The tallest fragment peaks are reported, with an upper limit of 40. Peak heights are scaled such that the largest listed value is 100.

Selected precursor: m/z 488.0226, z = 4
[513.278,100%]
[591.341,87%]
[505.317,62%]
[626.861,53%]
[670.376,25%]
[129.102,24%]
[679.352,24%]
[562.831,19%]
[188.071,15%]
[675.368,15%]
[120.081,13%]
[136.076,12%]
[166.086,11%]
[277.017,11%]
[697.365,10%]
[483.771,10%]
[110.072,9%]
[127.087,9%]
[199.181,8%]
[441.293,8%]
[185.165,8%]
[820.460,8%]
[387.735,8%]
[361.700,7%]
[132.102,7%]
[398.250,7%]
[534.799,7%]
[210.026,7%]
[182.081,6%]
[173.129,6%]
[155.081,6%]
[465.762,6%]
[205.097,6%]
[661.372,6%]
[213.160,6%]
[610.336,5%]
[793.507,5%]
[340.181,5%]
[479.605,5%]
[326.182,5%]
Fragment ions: {"132.102": "y1", "505.317": "y10^2", "562.831": "y11^2", "591.341": "y12^2", "626.861": "y13^2", "670.376": "y14^2", "479.605": "y15^3", "398.250": "b4", "513.278": "b5", "610.336": "b6", "697.365": "b7", "213.160": "y2-H2O", "793.507": "y7-NH3", "661.372": "y14-H2O^2", "127.087": "b2-NH3^2", "679.352": "b7-H2O", "340.181": "b7-H2O^2", "483.771": "prec-NH3^4"}
Proposed sequence: RLAGDPSAGDGAAPRVRAVL
How sure: 90%
Chemical formula: C82H141N29O26 | Error: +0.5 ppm | Matched intensity: 68% | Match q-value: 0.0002 | Protein: Chronophin (PDXP, Q96GD0) | Protein positions: 128-147 | Taxon: Homo sapiens | Measured neutral mass: 1948.061 Da | Stretches of unproven order: R1-G4, G11-V19

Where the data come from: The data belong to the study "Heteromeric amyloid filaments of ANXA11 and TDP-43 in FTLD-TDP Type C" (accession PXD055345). Taxon: Homo sapiens. Experimental condition: material: prefrontal cortex, sarkosyl-insoluble filament extract; clinical group: FTLD-TDP type C; extract: sarkosyl-insoluble, chymotrypsin digest; fraction: 4. Proteins were digested with chymotrypsin. Instrument = Q Exactive Plus; fragmentation = HCD.